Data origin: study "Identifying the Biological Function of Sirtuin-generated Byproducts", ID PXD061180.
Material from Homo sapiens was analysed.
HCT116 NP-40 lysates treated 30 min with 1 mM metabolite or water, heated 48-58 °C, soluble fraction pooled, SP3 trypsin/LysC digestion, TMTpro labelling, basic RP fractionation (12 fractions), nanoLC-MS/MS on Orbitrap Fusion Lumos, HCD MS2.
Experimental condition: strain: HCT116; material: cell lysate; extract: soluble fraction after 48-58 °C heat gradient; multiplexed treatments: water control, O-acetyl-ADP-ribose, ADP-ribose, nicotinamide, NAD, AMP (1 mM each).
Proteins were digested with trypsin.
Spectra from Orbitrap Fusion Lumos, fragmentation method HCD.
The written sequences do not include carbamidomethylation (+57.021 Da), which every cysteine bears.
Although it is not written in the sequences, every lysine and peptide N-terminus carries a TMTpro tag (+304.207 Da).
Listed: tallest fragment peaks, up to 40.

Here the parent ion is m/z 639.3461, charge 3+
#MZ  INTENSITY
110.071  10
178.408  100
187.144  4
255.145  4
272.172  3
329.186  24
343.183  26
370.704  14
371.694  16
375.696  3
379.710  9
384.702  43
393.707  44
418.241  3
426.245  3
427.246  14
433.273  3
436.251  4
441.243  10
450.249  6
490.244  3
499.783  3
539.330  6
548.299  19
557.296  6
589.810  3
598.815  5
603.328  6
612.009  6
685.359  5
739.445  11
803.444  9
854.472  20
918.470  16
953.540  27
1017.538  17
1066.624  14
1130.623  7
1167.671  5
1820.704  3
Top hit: QDHTIVDTVLM[+15.9949]APR, 0.99
Formula: C76[13C]7H139N21[15N]2O26S; Mass error: +0.4 ppm; Source protein: Integrin beta-4 (ITGB4, P16144); Protein positions: 879-892; Precursor neutral mass: 1915.016 Da
Ion assignments: 110.071 imm H, 255.145 y2-NH3, 272.172 y2, 343.183 b3(2+), 384.702 b4-H2O(2+), 393.707 b4(2+), 426.245 y4-CH4SO, 433.273 b1, 441.243 b5-H2O(2+), 450.249 b5(2+), 490.244 y4, 499.783 b6(2+), 539.330 y5-CH4SO, 548.299 b2, 557.296 b7(2+), 598.815 b8-H2O(2+), 603.328 y5, 685.359 b3, 739.445 y7-CH4SO, 803.444 y7, 854.472 y8-CH4SO, 918.470 y8, 953.540 y9-CH4SO, 1017.538 y9, 1066.624 y10-CH4SO, 1130.623 y10, 1167.671 y11-CH4SO